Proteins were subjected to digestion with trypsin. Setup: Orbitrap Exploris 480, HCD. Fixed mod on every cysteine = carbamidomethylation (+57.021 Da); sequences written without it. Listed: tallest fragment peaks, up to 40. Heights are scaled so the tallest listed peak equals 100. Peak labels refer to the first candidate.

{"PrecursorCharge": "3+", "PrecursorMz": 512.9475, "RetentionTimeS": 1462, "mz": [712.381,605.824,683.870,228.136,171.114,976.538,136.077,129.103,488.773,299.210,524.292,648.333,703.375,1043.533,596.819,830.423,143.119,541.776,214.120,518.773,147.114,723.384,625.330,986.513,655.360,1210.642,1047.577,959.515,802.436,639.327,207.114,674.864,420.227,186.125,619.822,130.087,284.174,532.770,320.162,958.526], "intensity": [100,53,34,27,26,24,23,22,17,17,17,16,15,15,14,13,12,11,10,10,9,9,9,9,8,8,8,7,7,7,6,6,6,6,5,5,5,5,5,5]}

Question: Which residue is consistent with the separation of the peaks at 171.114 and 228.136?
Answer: Peak-to-peak difference 57.022; matches glycine (G), residue mass 57.021.

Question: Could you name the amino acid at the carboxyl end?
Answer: K = lysine.

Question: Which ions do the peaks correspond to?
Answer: 129.103 = y1-H2O, 130.087 = y1-NH3, 136.077 = imm. Y, 143.119 = a2, 147.114 = y1, 171.114 = b2, 214.120 = internal-GGV, 228.136 = b3, 284.174 = y2, 320.162 = internal-GVY, 488.773 = y9 2+, 524.292 = y10 2+, 596.819 = y11-H2O 2+, 605.824 = y11 2+, 655.360 = y12 2+, 674.864 = y13-H2O 2+, 683.870 = y13 2+, 703.375 = y14-H2O 2+, 712.381 = y14 2+, 723.384 = y7, 958.526 = y9-H2O, 959.515 = y9-NH3, 976.538 = y9, 1047.577 = y10, 1210.642 = y11

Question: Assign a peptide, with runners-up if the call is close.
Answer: LGGVYAPRPSTGPHK 99%

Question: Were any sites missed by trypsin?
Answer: Count: 0.

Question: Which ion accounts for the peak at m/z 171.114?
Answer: The peak at m/z 171.114 is assigned to b2, which represents the first 2 residues (LG), charge 1+.

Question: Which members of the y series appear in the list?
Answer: y1, y2, y7, y9, y10, y11, y12, y13 and y14.

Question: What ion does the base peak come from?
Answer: You are looking at y14 2+ at m/z 712.381, which corresponds to the last 14 residues (GGVYAPRPSTGPHK), charge 2+.